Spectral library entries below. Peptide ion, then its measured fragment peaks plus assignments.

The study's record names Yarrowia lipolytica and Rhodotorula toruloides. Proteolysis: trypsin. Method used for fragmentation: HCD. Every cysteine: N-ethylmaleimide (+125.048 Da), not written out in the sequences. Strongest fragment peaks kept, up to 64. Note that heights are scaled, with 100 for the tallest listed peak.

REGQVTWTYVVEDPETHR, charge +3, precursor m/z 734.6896
<peaks>
mz[130.064]=16
mz[136.075]=39 "immonium Y"
mz[159.091]=14 "immonium W"
mz[175.118]=6 "y1"
mz[178.310]=6
mz[178.327]=5
mz[201.122]=5 "internal VT"
mz[235.144]=4 "internal YV-CO"
mz[244.092]=15
mz[244.165]=9
mz[263.137]=4 "internal YV"
mz[288.134]=4 "internal TW"
mz[320.164]=30 "y5²⁺"
mz[336.178]=5 "b6²⁺"
mz[377.676]=9 "y6²⁺"
mz[412.206]=6
mz[413.226]=9 "y3"
mz[420.210]=6 "b7-H2O²⁺"
mz[429.218]=4 "b7²⁺"
mz[433.190]=4 "y7-H2O²⁺"
mz[461.245]=6
mz[462.241]=8
mz[470.735]=13 "b8-H2O²⁺"
mz[471.231]=5 "b4"
mz[479.739]=16 "b8²⁺"
mz[491.731]=11 "y8²⁺"
mz[538.270]=5
mz[541.263]=5 "y9²⁺"
mz[543.258]=9
mz[552.266]=27 "b9-H2O²⁺"
mz[561.271]=14 "b9²⁺"
mz[570.297]=9 "b5"
mz[601.807]=5
mz[610.802]=13 "b10²⁺"
mz[622.795]=5 "y10²⁺"
mz[639.319]=100 "y5"
mz[653.331]=6 "b6-H2O"
mz[671.345]=19 "b6"
mz[723.364]=13
mz[725.860]=7
mz[729.023]=5
mz[754.346]=32 "y6"
mz[811.405]=10
mz[829.413]=11
mz[857.424]=16 "b7"
mz[865.373]=5 "y7-H2O"
mz[883.389]=63 "y7"
mz[940.464]=31 "b8-H2O"
mz[958.469]=35 "b8"
mz[974.734]=4
mz[982.456]=80 "y8"
mz[1005.477]=4 "b17-H2O²⁺"
mz[1081.523]=34 "y9"
mz[1093.558]=6
mz[1121.534]=58 "b9"
mz[1125.581]=9
mz[1192.597]=8
mz[1220.600]=35 "b10"
mz[1224.633]=7
mz[1225.614]=5
mz[1244.595]=18 "y10"
mz[1319.678]=6 "b11"
mz[1345.633]=9 "y11"
mz[1563.730]=8 "b13"
</peaks>
Match probability: 0.99

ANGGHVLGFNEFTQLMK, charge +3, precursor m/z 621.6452
<peaks>
mz[120.080]=54 "immonium F"
mz[129.101]=5 "y1-H2O"
mz[130.086]=8 "y1-NH3"
mz[141.065]=9
mz[147.112]=23 "y1"
mz[169.060]=9 "b2-NH3"
mz[177.102]=6
mz[178.320]=6
mz[186.087]=14 "b2"
mz[216.098]=5 "internal NE-CO"
mz[226.082]=7 "b3-NH3"
mz[230.113]=8 "internal TQ"
mz[244.092]=12 "internal NE"
mz[249.123]=4 "internal FT"
mz[252.109]=6 "internal GGH"
mz[262.118]=5 "internal FN"
mz[278.153]=24 "y2"
mz[343.198]=7 "internal TQL"
mz[351.178]=7 "internal GGHV"
mz[384.210]=7 "y6²⁺"
mz[391.238]=16 "y3"
mz[404.709]=9
mz[413.222]=20
mz[437.190]=7 "b5"
mz[464.262]=7
mz[465.220]=4
mz[475.728]=7 "b10-NH3²⁺"
mz[484.241]=9 "b10²⁺"
mz[487.741]=6
mz[502.271]=7 "y4-NH3"
mz[508.262]=5 "a6"
mz[519.297]=15 "y4"
mz[536.258]=16 "b6"
mz[540.251]=7 "b11-NH3²⁺"
mz[548.763]=16 "b11²⁺"
mz[591.276]=5
mz[599.787]=13
mz[604.298]=5
mz[609.966]=5
mz[632.316]=7 "b7-NH3"
mz[649.343]=20 "b7"
mz[689.338]=12 "b8-NH3"
mz[706.363]=27 "b8"
mz[749.401]=5 "y6-H2O"
mz[767.412]=100 "y6"
mz[782.397]=11 "y13²⁺"
mz[793.391]=5 "b15²⁺"
mz[825.437]=8 "a9"
mz[830.913]=11 "y15-NH3²⁺"
mz[836.405]=8 "b9-NH3"
mz[839.425]=15 "y15²⁺"
mz[853.432]=45 "b9"
mz[878.442]=9 "y7-H2O"
mz[887.935]=7 "y16-NH3²⁺"
mz[896.453]=52 "y7"
mz[967.475]=23 "b10"
mz[993.476]=9 "y8-NH3"
mz[1010.499]=25 "y8"
mz[1079.487]=6 "b11-NH3"
mz[1096.516]=23 "b11"
mz[1197.560]=8 "y10-NH3"
mz[1214.589]=12 "y10"
mz[1310.654]=5 "y11-NH3"
mz[1327.670]=9 "y11"
</peaks>
Match probability: 0.99

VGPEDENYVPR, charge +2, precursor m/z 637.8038
<peaks>
mz[127.087]=5 "internal GP-CO"
mz[129.102]=10 "a2"
mz[136.076]=5 "immonium Y"
mz[147.113]=6
mz[155.082]=4 "internal GP"
mz[173.129]=3
mz[175.120]=4 "y1"
mz[178.320]=4
mz[199.108]=5 "internal PE-CO"
mz[201.124]=2
mz[226.119]=4
mz[227.103]=6 "internal PE"
mz[228.135]=3
mz[235.145]=7 "internal YV-CO"
mz[243.145]=2
mz[244.129]=3
mz[261.157]=22
mz[263.140]=12 "internal YV"
mz[272.173]=32 "y2"
mz[284.125]=4 "internal GPE"
mz[339.206]=2
mz[342.133]=5 "internal PED"
mz[357.215]=3
mz[359.682]=5
mz[371.242]=11 "y3"
mz[374.241]=19
mz[375.244]=23
mz[376.225]=4
mz[377.228]=5
mz[383.195]=2 "b4"
mz[399.153]=3 "internal GPED"
mz[471.176]=2 "internal PEDE"
mz[474.313]=3
mz[491.270]=8
mz[492.259]=2
mz[498.222]=2 "b5"
mz[534.306]=8 "y4"
mz[550.758]=7 "y9-H2O²⁺"
mz[559.763]=100 "y9²⁺"
mz[579.269]=3 "y10-H2O²⁺"
mz[588.273]=34 "y10²⁺"
mz[602.339]=4
mz[619.363]=3
mz[620.352]=7
mz[648.351]=12 "y5"
mz[718.360]=10
mz[720.349]=3
mz[722.410]=2
mz[723.408]=3
mz[724.280]=3 "b7-NH3"
mz[777.394]=15 "y6"
mz[805.314]=2
mz[819.348]=5
mz[869.921]=3
mz[892.421]=32 "y7"
mz[904.375]=4 "b8"
mz[948.397]=3
mz[1003.450]=4 "b9"
mz[1021.462]=16 "y8"
mz[1073.441]=3
mz[1118.527]=9 "y9"
mz[1119.629]=5
mz[1175.538]=13 "y10"
mz[1192.463]=3
</peaks>
Match probability: 0.99

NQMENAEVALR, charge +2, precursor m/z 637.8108
<peaks>
mz[112.497]=3
mz[132.076]=13
mz[136.075]=9
mz[153.578]=4
mz[157.109]=7 "y1-H2O"
mz[166.287]=4
mz[174.997]=5
mz[175.118]=26 "y1"
mz[178.316]=18
mz[189.989]=5
mz[210.325]=5
mz[225.170]=7
mz[226.081]=14 "b2-NH3"
mz[229.126]=5
mz[243.108]=28 "b2"
mz[253.091]=6
mz[359.241]=10 "y3"
mz[392.188]=16
mz[409.219]=100
mz[456.316]=9
mz[458.307]=8 "y4"
mz[474.324]=9
mz[620.367]=46
mz[658.381]=10 "y6"
mz[772.432]=25 "y7"
mz[901.471]=38 "y8"
mz[1032.512]=71 "y9"
</peaks>
Match probability: 0.99